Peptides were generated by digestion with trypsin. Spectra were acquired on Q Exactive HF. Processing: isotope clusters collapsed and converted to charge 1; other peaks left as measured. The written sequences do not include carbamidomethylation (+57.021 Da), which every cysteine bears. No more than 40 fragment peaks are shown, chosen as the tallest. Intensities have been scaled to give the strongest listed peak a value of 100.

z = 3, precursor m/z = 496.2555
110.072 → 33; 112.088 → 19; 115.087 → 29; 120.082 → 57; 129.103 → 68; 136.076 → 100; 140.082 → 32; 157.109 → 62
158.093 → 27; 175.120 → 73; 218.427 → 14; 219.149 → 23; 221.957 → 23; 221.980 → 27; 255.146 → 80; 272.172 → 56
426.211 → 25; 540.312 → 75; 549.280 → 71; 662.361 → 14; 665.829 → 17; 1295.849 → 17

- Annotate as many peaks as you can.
  imm(R-NH3) (112.088) | imm(Y) (136.076) | y1-H2O+ (157.109) | y1-NH3+ (158.093) | y1+ (175.120) | y2-NH3+ (255.146) | y2+ (272.172) | b4+ (426.211) | y4+ (549.280) | y5+ (662.361) | y11++ (665.829)

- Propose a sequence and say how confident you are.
  1) RPGDRDQIYNPR (almost certain, 99%)

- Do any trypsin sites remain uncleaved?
  Cleavage did not occur after R5; the total is 1.

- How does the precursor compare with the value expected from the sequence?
  From the calculated m/z, 496.2552, an error of +0.7 ppm follows.